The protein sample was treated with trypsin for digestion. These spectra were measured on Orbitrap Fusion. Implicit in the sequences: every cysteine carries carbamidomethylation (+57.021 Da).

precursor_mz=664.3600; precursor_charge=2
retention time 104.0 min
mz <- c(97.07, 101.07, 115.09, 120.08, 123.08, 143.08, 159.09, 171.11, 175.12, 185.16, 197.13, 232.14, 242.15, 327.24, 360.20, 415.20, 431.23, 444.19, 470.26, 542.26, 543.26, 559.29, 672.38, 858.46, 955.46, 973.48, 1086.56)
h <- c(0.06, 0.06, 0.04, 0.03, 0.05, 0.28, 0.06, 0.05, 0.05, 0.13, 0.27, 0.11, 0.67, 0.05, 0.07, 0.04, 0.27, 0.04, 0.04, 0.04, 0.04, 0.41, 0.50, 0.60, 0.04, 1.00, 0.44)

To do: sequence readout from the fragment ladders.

A precursor at m/z 664.3600 with charge 2+ means a neutral mass of 1326.705 Da.

y ladder from the C-terminus, baseline water + proton = 19.018:
y1 175.12: +156.10 = R
y2 232.14: +57.02 = G
y3 360.20: +128.06 = Q
y4 431.23: +71.03 = A
y5 559.29: +128.06 = Q
y6 672.38: +113.09 = L/I
y7 858.46: +186.08 = W
y8 973.48: +115.02 = D
y9 1086.56: +113.08 = L/I
Between the last y ion and the whole peptide (MH+): 241.15 = possibly L/I + Q

Stepping through the b ions from the N-terminus, beginning from a proton (1.007):
b2 143.08: +142.07 = maybe A + A
b3 242.15: +99.07 = V
b5 470.26: +228.11 = possibly D + L/I, or E + V, or M + P

From these steps alone: <142.07>VLDWLQAQGR. Leu and Ile weigh the same, so both are written L.

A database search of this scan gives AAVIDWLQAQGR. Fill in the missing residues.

142.07 Da is AA, whose residues add up to 142.074.
Its calculated mass is 1326.704 Da, and the precursor gives 1326.705.

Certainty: near certain
Fragment assignments:
- imm Q, 101.07
- a2, 115.09
- b2, 143.08
- imm W, 159.09
- AV internal, 171.11
- y1, 175.12
- y2, 232.14
- b3, 242.15
- y3, 360.20
- IDW internal, 415.20
- y4, 431.23
- b5, 470.26
- y5-17, 542.26
- DWLQ internal, 543.26
- y5, 559.29
- y6, 672.38
- y7, 858.46
- y8-18, 955.46
- y8, 973.48
- y9, 1086.56